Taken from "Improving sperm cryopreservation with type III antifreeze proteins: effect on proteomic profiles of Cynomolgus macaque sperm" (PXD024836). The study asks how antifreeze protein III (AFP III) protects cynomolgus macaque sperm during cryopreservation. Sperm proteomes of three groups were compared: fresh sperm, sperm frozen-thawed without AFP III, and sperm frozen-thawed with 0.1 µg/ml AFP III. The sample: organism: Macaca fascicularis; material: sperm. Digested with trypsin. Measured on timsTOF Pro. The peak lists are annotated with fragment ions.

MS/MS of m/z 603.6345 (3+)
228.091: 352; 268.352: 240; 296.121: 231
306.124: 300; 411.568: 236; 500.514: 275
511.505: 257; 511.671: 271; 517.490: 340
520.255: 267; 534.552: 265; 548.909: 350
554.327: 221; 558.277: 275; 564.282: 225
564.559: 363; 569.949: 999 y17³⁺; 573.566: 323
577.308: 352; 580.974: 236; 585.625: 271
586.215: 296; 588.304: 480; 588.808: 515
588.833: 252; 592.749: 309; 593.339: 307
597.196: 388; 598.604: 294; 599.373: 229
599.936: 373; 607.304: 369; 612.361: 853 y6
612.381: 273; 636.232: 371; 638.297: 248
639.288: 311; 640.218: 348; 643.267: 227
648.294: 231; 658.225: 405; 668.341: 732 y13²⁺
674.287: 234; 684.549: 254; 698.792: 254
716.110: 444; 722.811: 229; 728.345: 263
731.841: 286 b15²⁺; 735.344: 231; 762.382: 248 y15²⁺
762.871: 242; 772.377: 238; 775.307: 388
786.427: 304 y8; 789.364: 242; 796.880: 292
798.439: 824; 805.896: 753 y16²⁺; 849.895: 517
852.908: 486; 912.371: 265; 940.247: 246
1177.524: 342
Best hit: TPSTSPSLHDSSPPALSK
Confidence: 90%
PTMs: none
Chemical formula: C77H125N21O29
Mass error: -7.5 ppm
Matched intensity: 19%
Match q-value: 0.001
Observed mass: 1807.882 Da